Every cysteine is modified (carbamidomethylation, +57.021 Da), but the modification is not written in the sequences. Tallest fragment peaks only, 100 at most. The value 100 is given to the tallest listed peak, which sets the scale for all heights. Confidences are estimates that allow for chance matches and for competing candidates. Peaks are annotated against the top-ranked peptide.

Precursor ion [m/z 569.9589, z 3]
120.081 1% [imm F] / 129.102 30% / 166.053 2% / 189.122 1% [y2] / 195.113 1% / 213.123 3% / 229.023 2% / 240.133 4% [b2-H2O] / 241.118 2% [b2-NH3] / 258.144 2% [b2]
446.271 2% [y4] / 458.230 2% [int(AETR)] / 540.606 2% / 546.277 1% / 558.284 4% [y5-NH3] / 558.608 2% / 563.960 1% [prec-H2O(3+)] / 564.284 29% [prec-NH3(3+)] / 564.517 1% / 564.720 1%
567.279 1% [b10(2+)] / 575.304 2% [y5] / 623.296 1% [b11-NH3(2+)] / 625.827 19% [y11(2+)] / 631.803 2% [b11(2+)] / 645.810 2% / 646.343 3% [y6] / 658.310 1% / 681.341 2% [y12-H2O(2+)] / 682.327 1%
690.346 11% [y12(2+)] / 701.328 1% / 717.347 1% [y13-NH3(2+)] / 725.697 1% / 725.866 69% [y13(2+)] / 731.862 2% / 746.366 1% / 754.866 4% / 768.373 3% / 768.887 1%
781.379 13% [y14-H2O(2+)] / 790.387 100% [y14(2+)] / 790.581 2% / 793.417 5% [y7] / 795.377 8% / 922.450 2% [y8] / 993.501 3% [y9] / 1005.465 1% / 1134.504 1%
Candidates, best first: {"KEAETRAEFAERTVA": "99%"}
Monoisotopic mass: 1706.8588 Da | Precursor neutral mass: 1706.855 Da

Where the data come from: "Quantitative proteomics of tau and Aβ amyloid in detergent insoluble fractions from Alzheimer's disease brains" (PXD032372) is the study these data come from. Sampled organism(s): Homo sapiens. Recorded for this sample: material: frontal cortex; clinical group: Alzheimer's disease. Enzyme used for proteolysis: Lys-N. Fragmentation was carried out by HCD, with Orbitrap Eclipse as the instrument.